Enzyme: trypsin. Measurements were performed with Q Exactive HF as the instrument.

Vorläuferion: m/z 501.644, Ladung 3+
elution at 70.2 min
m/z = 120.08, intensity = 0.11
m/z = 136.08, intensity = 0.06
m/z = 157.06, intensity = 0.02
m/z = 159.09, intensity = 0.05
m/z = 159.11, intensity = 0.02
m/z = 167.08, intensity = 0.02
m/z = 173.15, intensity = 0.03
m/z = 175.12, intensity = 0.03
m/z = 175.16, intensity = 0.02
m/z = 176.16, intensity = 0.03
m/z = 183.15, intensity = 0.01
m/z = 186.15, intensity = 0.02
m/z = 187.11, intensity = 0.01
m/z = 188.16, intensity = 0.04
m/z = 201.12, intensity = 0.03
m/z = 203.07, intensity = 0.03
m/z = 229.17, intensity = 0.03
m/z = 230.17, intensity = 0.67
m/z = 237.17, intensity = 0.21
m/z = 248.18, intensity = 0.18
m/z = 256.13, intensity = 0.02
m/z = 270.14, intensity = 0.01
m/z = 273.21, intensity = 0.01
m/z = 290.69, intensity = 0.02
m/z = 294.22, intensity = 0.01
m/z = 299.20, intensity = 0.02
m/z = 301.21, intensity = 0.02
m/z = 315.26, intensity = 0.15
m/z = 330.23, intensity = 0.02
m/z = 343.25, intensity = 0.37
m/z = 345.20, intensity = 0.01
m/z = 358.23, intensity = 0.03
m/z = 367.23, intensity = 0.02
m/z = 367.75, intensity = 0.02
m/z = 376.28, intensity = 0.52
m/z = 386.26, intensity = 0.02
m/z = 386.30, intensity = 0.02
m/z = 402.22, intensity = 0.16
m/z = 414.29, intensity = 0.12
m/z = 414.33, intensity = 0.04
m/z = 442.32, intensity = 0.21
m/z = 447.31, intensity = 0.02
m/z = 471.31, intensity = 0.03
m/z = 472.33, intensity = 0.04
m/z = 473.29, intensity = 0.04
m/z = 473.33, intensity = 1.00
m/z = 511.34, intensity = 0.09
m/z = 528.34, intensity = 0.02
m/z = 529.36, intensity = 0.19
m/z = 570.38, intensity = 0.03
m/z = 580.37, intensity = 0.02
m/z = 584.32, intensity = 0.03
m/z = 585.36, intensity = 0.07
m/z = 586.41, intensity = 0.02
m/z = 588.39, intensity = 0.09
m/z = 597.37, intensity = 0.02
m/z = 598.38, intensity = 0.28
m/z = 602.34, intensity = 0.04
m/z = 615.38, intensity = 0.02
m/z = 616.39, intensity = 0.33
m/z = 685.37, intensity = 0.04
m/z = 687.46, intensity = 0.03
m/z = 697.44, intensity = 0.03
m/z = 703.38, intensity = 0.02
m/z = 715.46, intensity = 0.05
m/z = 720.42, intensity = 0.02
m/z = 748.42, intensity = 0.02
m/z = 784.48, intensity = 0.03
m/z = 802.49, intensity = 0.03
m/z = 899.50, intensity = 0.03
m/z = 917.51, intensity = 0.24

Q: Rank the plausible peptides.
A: [TMT6plex]-LVSSVSDLPK[TMT6plex]
Estimated confidence: 0.99

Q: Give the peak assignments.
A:
376.28 y1
473.33 y2
237.17 y2^2
586.41 y3
343.25 b1
442.32 b2
529.36 b3
616.39 b4
715.46 b5
802.49 b6
917.51 b7
511.34 b3-H2O
598.38 b4-H2O
697.44 b5-H2O
784.48 b6-H2O
899.50 b7-H2O
315.26 a1
414.33 a2
588.39 a4
687.46 a5
159.11 int. VS-CO
187.11 int. VS
203.07 int. SD
230.17 tag ion

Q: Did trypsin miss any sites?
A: Missed cleavages: none.

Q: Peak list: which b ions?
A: b1, b2, b3, b4, b5, b6 and b7.